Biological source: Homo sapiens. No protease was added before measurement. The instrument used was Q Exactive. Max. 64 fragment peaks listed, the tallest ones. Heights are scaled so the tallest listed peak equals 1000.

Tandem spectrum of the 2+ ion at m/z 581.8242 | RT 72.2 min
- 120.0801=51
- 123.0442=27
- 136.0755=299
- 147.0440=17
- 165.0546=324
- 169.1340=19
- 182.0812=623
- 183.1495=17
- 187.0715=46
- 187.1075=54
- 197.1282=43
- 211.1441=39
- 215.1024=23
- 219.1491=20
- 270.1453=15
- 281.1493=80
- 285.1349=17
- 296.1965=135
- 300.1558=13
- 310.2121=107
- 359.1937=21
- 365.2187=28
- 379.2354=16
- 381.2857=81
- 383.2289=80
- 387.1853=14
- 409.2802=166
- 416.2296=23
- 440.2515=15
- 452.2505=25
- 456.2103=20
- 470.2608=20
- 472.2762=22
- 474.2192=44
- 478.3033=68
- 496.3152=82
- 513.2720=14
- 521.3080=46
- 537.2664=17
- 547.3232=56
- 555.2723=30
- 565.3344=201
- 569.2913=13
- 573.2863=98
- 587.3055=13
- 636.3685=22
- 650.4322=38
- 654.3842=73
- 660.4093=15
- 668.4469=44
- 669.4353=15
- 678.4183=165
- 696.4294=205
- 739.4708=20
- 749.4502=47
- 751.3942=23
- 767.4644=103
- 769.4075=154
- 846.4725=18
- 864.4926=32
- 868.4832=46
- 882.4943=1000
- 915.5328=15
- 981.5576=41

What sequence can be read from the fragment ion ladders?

Precursor at m/z 581.8242 and 2+, hence neutral mass 1161.634 Da.

From the N-terminus, the b series, with one proton (1.007) as its origin:
b2 211.1441: +210.1368 = perhaps L/I + P (order unknown)
b3 310.2121: +99.0680 = V
b4 409.2802: +99.0681 = V
b5 496.3152: +87.0350 = S
b7 696.4294: +200.1142 = perhaps L/I + S, or T + V (order unknown)
b8 767.4644: +71.0350 = A
b9 882.4943: +115.0299 = D
b10 981.5576: +99.0633 = V
Delta mass, final b ion to full peptide (MH+ minus water): 163.07 = Y

Result: {210.1368}VVS{200.1142}ADVY, incomplete where a mass is shown.

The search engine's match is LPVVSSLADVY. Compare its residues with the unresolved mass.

210.1368 = LP (calculated 210.137)
200.1142 = SL (calculated 200.116)
Calculated mass 1161.628 Da; observed 1161.634 Da.

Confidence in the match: 98%
Ion assignments:
182.08 → y1
281.15 → y2
211.14 → b2
310.21 → b3
409.28 → b4
496.32 → b5
696.43 → b7
767.46 → b8
882.49 → b9
981.56 → b10
478.30 → b5-H2O
565.33 → b6-H2O
678.42 → b7-H2O
749.45 → b8-H2O
183.15 → a2
381.29 → a4
739.47 → a8
169.13 → PV-CO internal
187.07 → AD internal
187.11 → VS internal
197.13 → PV internal
215.10 → DV internal
296.20 → PVV internal
300.16 → LAD internal
359.19 → SSLA internal
383.23 → PVVS internal
387.19 → SLAD internal
470.26 → PVVSS internal
136.08 → immonium Y